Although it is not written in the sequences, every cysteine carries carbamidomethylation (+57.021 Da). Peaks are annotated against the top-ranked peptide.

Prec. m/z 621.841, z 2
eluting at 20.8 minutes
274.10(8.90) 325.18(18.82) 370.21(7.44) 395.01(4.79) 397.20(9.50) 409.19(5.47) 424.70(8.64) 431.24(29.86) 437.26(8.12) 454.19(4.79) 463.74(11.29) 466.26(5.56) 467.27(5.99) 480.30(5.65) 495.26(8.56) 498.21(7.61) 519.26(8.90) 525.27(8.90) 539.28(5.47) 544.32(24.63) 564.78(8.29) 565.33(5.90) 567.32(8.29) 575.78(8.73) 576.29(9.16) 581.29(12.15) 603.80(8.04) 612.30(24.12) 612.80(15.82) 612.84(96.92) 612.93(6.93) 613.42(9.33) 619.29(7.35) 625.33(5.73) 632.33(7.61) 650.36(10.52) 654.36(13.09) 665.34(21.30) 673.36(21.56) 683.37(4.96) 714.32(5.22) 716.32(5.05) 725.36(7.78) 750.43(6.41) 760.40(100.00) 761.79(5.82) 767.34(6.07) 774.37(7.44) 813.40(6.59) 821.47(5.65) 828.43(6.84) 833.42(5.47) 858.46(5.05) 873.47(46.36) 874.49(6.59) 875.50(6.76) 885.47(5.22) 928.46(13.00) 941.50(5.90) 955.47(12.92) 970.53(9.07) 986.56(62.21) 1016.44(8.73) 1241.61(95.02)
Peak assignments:
ion	m/z
y3 +QQR	431.24
y4 +L	544.32
y5 +E	673.36
y6 +S	760.40
y7 +L	873.47
y8 +I	986.56
b3 +QQI	370.21
b4-NH3	466.26
p-H2O++	612.84
ID: QQILSELQQR
Assignment confidence: firm, 99%
Modified residues: none; Chemical formula: C52H91N17O18; Intensity explained: 42%; Backbone bonds with an ion: 6 of 9; Order taken from the database: Q8-R10

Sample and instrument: Species of origin: Nicotiana benthamiana. Protease used: trypsin.